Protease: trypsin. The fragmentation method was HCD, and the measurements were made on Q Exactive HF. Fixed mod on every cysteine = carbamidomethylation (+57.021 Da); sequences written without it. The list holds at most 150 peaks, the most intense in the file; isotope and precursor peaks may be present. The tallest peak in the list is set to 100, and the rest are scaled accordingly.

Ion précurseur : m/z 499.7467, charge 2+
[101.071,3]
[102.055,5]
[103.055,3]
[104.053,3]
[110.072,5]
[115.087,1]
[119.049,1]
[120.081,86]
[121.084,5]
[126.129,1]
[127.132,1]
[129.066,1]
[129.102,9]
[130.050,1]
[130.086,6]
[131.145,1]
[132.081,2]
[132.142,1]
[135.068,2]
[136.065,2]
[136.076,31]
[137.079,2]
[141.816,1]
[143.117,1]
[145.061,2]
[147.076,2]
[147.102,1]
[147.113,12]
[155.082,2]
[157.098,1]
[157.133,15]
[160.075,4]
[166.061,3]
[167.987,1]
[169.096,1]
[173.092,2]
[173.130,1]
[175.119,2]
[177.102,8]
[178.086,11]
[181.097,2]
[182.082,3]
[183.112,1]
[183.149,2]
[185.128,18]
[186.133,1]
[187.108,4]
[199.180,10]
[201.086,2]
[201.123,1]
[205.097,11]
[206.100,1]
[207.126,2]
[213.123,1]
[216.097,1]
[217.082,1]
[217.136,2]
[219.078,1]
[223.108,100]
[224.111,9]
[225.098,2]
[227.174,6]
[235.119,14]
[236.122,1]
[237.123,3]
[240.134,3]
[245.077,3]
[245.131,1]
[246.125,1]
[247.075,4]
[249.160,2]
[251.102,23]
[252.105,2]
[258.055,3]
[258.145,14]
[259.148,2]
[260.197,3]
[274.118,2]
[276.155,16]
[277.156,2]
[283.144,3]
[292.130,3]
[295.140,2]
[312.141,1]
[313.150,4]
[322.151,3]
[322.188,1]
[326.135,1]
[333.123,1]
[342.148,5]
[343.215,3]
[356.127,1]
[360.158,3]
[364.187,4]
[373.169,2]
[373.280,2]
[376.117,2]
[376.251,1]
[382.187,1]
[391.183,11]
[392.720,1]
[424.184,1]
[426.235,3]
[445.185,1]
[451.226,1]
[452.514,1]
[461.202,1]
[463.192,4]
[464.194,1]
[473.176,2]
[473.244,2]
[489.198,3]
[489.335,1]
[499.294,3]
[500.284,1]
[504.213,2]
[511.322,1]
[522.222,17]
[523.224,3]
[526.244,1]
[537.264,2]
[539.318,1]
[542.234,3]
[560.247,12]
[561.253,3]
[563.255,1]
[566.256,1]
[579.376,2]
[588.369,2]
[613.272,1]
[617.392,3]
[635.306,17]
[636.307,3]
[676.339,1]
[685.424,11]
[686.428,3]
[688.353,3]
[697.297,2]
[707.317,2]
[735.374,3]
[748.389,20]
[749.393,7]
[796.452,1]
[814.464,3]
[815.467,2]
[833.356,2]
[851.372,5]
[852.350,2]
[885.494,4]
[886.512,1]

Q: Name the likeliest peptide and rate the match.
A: SYLIMDEK (0.99)

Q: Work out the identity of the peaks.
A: a2 at 223.108; Imm-Y at 136.076; b2 at 251.102; y6 at 748.389; y4 at 522.222; y5 at 635.306; y2 at 276.155; y2-H2O at 258.145; y1 at 147.113; y3 at 391.183; internal-LI-CO at 199.180; y1-H2O at 129.102; a2 13C at 224.111; y6 13C at 749.393; internal-LI at 227.174; y1-NH3 at 130.086; Imm-E at 102.055; internal-MD at 247.075; b3 at 364.187; internal-DE at 245.077; y5 13C at 636.307; y4 13C at 523.224; internal-IMD at 360.158; Imm-M at 104.053; internal-IMDE at 489.198; internal-MDE at 376.117; internal-IM-CO at 217.136; internal-YL-CO at 249.160; internal-YL at 277.156; internal-LIMD at 473.244; Imm-Y 13C at 137.079; y2-H2O 13C at 259.148; b2 13C at 252.105; y4-H2O at 504.213; y3-H2O at 373.169; internal-IM at 245.131; internal-DE-CO at 217.082; internal-MD-CO at 219.078

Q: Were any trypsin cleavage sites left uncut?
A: None.